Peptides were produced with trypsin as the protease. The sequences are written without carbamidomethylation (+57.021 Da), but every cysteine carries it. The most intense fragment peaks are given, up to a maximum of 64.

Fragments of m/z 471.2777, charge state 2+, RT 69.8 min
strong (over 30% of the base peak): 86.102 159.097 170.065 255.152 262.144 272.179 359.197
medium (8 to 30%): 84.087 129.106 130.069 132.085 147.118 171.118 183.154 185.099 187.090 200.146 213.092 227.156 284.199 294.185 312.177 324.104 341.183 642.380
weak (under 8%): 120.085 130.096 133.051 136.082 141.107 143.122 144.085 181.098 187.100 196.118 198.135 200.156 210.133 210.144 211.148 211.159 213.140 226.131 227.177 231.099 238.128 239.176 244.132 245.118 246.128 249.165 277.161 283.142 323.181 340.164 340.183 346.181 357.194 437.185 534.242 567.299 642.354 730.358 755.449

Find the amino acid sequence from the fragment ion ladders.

The precursor appears at m/z 471.2777 with charge 2+; its neutral mass is 940.541 Da.

y ions, from the C-terminus, starting at water plus a proton (19.018):
y1 147.118: +128.100 = K
y2 262.144: +115.026 = D
y3 359.197: +97.053 = P
y? 642.380: +283.183 = a gap (residues unknown)
y? 755.449: +113.069 = L/I
Remaining mass between the last y ion and MH+: 186.10 = W

Result: WL<gap 283.183>PDK, incomplete where a mass is shown. L is written for L/I.

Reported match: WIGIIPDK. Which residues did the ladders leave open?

283.183 Da is GII, whose residues add up to 283.190.
Total: 940.538 Da calculated, 940.541 Da from the precursor.

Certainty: 99%
Ion assignments: 129.106 is y1-18, 147.118 is y1, 159.097 is a1, 244.132 is y2-18, 245.118 is y2-17, 262.144 is y2, 272.179 is a2, 284.199 is internal IGI, 341.183 is y3-18, 357.194 is b3, 359.197 is y3, 642.380 is y6, 755.449 is y7